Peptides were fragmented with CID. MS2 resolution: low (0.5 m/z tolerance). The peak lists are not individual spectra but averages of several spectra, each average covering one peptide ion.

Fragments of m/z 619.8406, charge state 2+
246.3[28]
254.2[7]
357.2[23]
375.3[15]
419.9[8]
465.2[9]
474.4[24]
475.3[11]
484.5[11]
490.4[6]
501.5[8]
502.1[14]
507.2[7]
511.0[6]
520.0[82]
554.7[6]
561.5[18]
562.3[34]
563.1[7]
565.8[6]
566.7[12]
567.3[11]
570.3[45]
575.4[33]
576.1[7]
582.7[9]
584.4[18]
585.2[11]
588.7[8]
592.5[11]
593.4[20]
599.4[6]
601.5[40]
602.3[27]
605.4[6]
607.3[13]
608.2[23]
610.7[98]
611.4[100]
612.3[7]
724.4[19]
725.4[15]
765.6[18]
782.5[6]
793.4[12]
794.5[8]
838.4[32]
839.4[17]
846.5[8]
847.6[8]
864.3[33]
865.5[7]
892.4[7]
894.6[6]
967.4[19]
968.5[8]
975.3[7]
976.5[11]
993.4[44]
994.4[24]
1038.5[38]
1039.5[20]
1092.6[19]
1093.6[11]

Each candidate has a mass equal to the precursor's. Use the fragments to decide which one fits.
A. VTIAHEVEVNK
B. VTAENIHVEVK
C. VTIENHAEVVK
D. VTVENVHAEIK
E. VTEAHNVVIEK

B, i.e. VTAENIHVEVK.

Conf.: 0.99
Peak annotations:
ion	m/z
y2	246.3
y3	375.3
y4	474.4
y5	611.4
y6	724.4
y7	838.4
y7(2+)	419.9
y8	967.4
y8(2+)	484.5
y9	1038.5
y9(2+)	520.0
y10(2+)	570.3
b8	864.3
b9	993.4
b10	1092.6
y3-H2O	357.2
y5-H2O	593.4
b3-H2O	254.2
b8-H2O	846.5
b9-H2O	975.3
b9-NH3	976.5
parent-H2O(2+)	610.7
y5+i	612.3
y7+i	839.4
y8+i	968.5
b9+i	994.4
y9+i	1039.5
b10+i	1093.6